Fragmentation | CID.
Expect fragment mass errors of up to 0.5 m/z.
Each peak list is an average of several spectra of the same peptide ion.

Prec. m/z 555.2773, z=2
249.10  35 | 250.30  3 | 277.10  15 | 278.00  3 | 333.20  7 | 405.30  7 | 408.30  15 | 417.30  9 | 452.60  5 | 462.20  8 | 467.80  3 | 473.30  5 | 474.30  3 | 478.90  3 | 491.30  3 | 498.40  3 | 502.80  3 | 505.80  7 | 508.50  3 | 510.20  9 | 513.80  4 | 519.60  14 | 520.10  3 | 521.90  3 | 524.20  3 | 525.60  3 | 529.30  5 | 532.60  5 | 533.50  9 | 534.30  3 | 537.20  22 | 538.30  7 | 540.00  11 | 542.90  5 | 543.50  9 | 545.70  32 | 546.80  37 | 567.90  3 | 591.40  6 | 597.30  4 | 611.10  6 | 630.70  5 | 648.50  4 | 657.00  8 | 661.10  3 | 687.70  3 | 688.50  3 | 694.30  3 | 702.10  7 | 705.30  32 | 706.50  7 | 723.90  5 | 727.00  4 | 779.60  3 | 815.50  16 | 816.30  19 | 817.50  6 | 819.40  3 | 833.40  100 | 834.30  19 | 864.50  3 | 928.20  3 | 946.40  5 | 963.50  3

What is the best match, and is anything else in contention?
YIQNEESVK
Assignment confidence: very strong, 99%
Other possibilities: n/a

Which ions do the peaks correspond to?
- a2, 249.10
- b2, 277.10
- y3, 333.20
- b3, 405.30
- y7-H2O(2+), 408.30
- y7(2+), 417.30
- y4, 462.20
- y6, 705.30
- y7-NH3, 816.30
- y7, 833.40
- y7 isotope, 834.30
- b7, 864.50
- b8, 963.50

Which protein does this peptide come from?
Uncharacterized protein C1739.04c (SPCC1739.04c, O74466), residues 193 to 201.

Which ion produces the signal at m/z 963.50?
m/z 963.50 is assigned as b8, that is, the first 8 residues (YIQNEESV), charge 1+.